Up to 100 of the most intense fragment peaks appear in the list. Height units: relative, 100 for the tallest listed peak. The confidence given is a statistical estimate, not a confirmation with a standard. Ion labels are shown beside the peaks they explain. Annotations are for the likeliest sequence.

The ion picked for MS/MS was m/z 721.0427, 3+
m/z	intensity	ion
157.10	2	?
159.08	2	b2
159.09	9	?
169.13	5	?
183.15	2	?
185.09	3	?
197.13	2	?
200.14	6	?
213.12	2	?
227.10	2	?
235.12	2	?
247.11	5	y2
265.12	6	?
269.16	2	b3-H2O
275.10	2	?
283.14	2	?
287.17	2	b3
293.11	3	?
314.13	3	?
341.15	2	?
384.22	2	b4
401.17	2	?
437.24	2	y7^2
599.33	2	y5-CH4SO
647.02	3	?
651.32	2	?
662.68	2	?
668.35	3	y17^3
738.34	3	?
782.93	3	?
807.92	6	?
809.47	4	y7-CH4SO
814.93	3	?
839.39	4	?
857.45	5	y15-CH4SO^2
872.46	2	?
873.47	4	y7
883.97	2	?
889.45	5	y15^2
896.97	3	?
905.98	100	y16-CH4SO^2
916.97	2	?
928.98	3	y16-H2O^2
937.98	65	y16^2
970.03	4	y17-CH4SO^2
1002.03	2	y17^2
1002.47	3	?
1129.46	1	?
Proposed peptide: SAKPVSQMRMATPLLM(ox)RPM, good, 85%
Calculated monoisotopic mass: 2160.1040 Da
Mass error: +1.1 ppm
Bond coverage: 5 of 18
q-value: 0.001
Measured neutral mass: 2160.106 Da

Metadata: No protease was used to prepare these peptides. What were the spectra measured on? Q Exactive.